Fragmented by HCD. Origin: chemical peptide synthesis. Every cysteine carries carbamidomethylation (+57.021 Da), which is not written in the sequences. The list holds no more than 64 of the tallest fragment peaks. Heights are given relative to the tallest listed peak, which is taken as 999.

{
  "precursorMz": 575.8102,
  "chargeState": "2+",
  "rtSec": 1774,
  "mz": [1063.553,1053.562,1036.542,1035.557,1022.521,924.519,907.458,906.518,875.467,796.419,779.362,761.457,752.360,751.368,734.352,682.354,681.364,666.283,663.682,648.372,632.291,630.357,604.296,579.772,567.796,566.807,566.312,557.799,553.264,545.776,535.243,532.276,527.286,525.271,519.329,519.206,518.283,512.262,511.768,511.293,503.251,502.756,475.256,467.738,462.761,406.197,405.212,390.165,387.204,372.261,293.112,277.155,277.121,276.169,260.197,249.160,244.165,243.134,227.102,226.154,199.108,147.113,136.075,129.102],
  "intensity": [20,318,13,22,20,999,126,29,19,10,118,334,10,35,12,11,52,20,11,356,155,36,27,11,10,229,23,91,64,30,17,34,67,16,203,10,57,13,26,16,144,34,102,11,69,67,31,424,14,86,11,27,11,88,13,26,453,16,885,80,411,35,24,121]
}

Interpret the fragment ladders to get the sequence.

Precursor record: m/z 575.8102 | charge 2+ | neutral mass 1149.606 Da.

We read the y series from the C-terminus, starting from water plus a proton (19.018):
y1 147.113: +128.095 = K
y2 244.165: +97.052 = P
y3 372.261: +128.096 = K
y4 519.329: +147.068 = F
y5 648.372: +129.043 = E
y6 761.457: +113.085 = L/I
y7 924.519: +163.062 = Y
y8 1053.562: +129.043 = E
How far from the last y ion to MH+? 97.05 = P

From the N-terminus, the b series, with one proton (1.007) as its origin:
b2 227.102: +226.095 = a gap that may be E + P (this step gives no order)
b3 390.165: +163.063 = Y
b4 503.251: +113.086 = L/I
b5 632.291: +129.040 = E
b6 779.362: +147.071 = F
b7 907.458: +128.096 = K
Last b ion to whole peptide (MH+, less water): 225.14 = a gap that may be K + P (this step gives no order)

Calculated mass 1149.607 Da; matched peptide PEYIEFKPK. The ladders do not distinguish L from I.

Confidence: 0.99
Peaks accounted for: y1-H2O (129.102), immonium Y (136.075), y1 (147.113), a2 (199.108), y2-H2O (226.154), b2 (227.102), int IE (243.134), y2 (244.165), int YI-CO (249.160), int FK (276.169), int YI (277.155), int EY (293.112), y3 (372.261), int EFK-H2O (387.204), b3 (390.165), int EFK (405.212), int EYI (406.197), y7²⁺ (462.761), a4 (475.256), b8²⁺ (502.756), b4 (503.251), y8-H2O²⁺ (518.283), y4 (519.329), y8²⁺ (527.286), int EYIE (535.243), int YIEF (553.264), parent-H2O²⁺ (566.807), a5 (604.296), y5-H2O (630.357), b5 (632.291), y5 (648.372), a6 (751.368), y6 (761.457), b6 (779.362), y7-H2O (906.518), b7 (907.458), y7 (924.519), y8-H2O (1035.557), y8-NH3 (1036.542), y8 (1053.562)